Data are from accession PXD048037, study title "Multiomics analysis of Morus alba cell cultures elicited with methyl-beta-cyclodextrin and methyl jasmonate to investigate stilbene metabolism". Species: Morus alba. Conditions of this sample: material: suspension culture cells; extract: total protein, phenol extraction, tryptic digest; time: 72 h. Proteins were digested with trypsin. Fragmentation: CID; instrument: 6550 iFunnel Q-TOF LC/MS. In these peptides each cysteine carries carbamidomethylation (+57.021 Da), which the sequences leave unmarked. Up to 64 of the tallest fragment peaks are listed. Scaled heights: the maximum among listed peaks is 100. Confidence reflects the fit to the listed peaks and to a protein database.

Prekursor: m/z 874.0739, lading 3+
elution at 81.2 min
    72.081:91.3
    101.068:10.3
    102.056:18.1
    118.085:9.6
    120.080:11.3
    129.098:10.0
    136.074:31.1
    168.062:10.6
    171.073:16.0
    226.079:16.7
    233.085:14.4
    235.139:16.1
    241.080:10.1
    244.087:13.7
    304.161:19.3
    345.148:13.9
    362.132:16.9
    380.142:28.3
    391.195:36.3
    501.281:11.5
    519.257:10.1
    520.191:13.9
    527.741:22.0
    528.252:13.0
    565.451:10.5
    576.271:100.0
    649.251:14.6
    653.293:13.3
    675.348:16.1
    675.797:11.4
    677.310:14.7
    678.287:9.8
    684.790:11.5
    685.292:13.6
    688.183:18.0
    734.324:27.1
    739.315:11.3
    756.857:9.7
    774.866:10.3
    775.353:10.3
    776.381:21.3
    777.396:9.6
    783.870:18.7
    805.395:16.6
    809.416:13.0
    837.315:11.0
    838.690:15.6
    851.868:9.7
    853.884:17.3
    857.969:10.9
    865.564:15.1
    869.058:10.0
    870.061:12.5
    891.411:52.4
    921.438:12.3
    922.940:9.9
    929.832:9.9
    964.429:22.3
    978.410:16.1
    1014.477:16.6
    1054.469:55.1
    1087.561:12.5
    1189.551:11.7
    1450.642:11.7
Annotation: 304.161 y2 | 391.195 y3 | 519.257 y4 | 576.271 y5 | 675.348 y6 | 776.381 y7 | 891.411 y8 | 1054.469 y9 | 527.741 y9^2 | 649.251 b5 | 978.410 b8 | 684.790 b11^2 | 734.324 b12^2 | 783.870 b13^2 | 921.438 y16-17^2 | 226.079 b2-18 | 675.797 b11-18^2 | 1450.642 b12-17 | 774.866 b13-18^2 | 775.353 b13-17^2 | 964.429 b16-18^2 | 1014.477 b17-17^2 | 102.056 a1 | 362.132 internal YDT-18 | 380.142 internal YDT | 72.081 imm. V | 120.080 imm. F | 136.074 imm. Y | 685.292 b11^2 isotope
Proposed peptide: ENFEELSEKFDVVYDTVGQSER
Match confidence: 99%
Explained intensity: 63% | Cleavages seen: 12 of 21 | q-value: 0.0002 | Protein match: Quinone oxidoreductase-like protein (L484_020498, W9SPT9) | Residues: 212-233 | Neutral mass: 2619.200 Da